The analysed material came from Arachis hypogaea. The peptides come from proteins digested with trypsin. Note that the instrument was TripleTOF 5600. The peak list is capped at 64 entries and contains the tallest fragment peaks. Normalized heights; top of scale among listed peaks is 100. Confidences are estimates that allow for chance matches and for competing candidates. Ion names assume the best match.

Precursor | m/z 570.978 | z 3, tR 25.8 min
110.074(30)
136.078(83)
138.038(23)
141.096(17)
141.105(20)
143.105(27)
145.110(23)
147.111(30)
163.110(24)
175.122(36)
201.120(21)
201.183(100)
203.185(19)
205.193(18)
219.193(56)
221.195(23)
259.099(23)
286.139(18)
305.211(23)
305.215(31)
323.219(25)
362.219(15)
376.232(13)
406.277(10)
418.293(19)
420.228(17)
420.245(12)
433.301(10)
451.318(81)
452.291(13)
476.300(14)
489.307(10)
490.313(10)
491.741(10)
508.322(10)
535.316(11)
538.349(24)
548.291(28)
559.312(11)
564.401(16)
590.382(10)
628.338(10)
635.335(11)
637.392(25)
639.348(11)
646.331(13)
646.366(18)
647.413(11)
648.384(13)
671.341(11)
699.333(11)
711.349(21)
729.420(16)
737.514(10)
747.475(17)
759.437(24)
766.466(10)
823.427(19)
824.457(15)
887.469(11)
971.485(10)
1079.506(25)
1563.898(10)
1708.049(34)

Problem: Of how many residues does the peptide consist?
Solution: Its length is 12 residues.

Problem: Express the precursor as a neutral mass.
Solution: The neutral mass is 1709.912 Da, from (m/z − 1.00728) × 3.

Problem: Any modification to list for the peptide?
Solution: Modified: yes (an iTRAQ 8-plex tag on the N-terminus).

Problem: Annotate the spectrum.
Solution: 175.122 [y1] | 559.312 [y5] | 759.437 [y7] | 646.366 [y11++] | 420.245 [b1] | 548.291 [b2] | 711.349 [b3] | 824.457 [b4] | 628.338 [y6-H2O] | 136.078 [immonium Y] | 305.215 [whole tag]

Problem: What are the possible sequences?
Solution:
1) [iTRAQ8plex]-DQYLQLSSSLPR 95%

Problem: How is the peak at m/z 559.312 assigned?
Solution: At m/z 559.312 the ion is y5, which denotes the last 5 residues (SSLPR), charge 1+.